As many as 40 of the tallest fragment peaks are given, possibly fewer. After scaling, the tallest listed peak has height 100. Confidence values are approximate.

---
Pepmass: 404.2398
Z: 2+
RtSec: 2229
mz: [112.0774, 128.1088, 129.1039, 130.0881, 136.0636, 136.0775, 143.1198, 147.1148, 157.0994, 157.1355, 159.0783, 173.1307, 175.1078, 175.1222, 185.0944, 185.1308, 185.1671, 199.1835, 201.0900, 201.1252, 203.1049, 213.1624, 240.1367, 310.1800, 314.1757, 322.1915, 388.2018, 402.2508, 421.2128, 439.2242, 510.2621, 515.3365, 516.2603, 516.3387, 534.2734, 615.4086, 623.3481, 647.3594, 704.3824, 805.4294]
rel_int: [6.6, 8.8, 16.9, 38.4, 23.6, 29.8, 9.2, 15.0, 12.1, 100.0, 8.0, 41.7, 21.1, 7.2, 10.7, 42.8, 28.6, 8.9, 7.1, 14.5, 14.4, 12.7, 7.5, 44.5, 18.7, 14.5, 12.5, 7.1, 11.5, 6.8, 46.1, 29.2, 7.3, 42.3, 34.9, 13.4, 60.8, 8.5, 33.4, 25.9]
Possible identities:
1. ALIAEYK (confidence 0.99)
Modifications: none; Monoisotopic mass: 806.4538 Da; Precursor error: +13.9 ppm; Bond coverage: 5 of 6; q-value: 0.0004; From protein: RNA polymerase sigma factor SigA (rpoD, A0AB35G0F0); Location: 74-80; Organism: Leuconostoc gelidum; Measured neutral mass: 806.465 Da
Annotated peaks: 129.1039 [y1-H2O] | 130.0881 [y1-NH3] | 136.0775 [immonium Y] | 147.1148 [y1] | 157.1355 [a2] | 185.1308 [b2] | 201.0900 [AE internal] | 310.1800 [y2] | 314.1757 [IAE internal] | 421.2128 [y3-H2O] | 439.2242 [y3] | 510.2621 [y4] | 623.3481 [y5]

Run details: Recorded for this sample: material: bacterial cells; medium: meat simulation medium; time: exponential growth phase. The sample was digested using trypsin. Acquisition: HCD on Q Exactive HF-X.